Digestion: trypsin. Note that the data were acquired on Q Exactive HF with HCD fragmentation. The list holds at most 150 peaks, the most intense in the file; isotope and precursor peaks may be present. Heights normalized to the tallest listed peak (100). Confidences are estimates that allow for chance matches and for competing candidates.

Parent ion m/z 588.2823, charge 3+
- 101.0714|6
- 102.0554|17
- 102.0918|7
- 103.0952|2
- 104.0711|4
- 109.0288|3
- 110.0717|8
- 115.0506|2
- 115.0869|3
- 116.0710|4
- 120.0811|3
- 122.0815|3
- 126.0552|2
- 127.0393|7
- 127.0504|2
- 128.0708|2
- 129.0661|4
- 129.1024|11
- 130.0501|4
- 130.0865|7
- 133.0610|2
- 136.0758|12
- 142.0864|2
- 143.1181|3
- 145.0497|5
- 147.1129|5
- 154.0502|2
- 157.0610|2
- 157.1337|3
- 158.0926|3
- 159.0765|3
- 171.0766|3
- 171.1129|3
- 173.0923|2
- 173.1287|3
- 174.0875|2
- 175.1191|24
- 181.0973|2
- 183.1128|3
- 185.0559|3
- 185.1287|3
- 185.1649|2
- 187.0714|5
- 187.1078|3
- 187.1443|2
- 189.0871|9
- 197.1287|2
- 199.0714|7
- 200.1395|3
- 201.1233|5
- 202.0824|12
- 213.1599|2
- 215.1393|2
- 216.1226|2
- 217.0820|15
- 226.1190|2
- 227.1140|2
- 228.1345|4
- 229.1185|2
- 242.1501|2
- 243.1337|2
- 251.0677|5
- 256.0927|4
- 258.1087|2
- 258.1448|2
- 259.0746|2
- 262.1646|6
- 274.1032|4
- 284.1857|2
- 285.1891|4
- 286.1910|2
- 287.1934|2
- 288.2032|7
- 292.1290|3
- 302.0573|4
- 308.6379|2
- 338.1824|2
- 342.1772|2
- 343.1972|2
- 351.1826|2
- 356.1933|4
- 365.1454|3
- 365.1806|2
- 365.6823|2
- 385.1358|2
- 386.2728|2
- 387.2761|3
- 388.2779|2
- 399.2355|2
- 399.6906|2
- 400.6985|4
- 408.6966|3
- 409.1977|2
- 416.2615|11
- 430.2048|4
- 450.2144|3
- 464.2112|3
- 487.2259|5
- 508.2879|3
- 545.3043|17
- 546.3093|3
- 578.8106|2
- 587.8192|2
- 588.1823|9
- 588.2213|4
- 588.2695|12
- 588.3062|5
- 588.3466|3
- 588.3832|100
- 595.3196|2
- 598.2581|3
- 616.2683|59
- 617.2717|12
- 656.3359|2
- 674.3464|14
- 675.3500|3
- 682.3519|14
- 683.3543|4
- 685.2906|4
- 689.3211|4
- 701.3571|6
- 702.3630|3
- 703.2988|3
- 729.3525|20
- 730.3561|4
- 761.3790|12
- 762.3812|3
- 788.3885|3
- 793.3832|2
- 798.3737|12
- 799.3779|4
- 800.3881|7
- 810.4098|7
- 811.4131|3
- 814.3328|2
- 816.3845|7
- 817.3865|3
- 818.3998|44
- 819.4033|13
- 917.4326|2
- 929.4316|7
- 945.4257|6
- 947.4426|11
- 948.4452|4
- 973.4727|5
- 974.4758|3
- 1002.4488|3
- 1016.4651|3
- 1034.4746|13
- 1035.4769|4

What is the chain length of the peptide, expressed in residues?
Residues: 16.

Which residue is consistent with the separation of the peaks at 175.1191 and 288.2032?
Gap 113.0841: leucine or isoleucine (L/I), residue mass 113.0841.

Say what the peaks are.
y1 +R 175.1191 | y2 +I 288.2032 | y3 +Q 416.2615 | y4 +E 545.3043 | y5 +E 674.3464 | y6 +S 761.3790 | y7 +G 818.3998 | y8 +E 947.4426 | y9 +S 1034.4746 | b4 430.2048 | b5 +G 487.2259 | b6 +Q(+0.98) 616.2683 | b6++ 308.6379 | b7 +I 729.3525 | b7++ 365.1806 | b8 +S 816.3845 | b8++ 408.6966 | b9 +E 945.4257 | b10 +G 1002.4488 | y1-NH3 158.0926 | y3-NH3 399.2355 | y5-H2O 656.3359 | y7-H2O 800.3881 | y7-H2O++ 400.6985 | y8-H2O 929.4316 | y9-H2O 1016.4651 | b2-NH3 227.1140 | b6-H2O 598.2581 | b8-H2O 798.3737 | b8-H2O++ 399.6906 | b9-H2O++ 464.2112 | a6 588.2695 | a7 701.3571 | a8 788.3885 | a9 917.4326 | int GE-CO 159.0765 | int IS-CO 173.1287 | int IS-H2O 183.1128 | int GE 187.0714 | int SE-CO 189.0871 | int SE-H2O 199.0714 | int IS 201.1233 | int Q(+0.98)I-CO 215.1393 | int SE 217.0820 | int QI 242.1501 | int Q(+0.98)I 243.1337 | int SEG-H2O 256.0927 | int EQ 258.1087 | int SEG 274.1032 | immonium Q 101.0714 | immonium E 102.0554 | b8++ isotope 409.1977 | y4 isotope 546.3093 | b6 isotope 617.2717 | y5 isotope 675.3500 | a7 isotope 702.3630 | b7 isotope 730.3561 | y6 isotope 762.3812 | b8-H2O isotope 799.3779 | b8 isotope 817.3865 | y7 isotope 819.4033 | y8 isotope 948.4452 | y9 isotope 1035.4769

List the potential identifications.
SRGEGQ(+0.98)ISEGSEEQIR, probability 0.99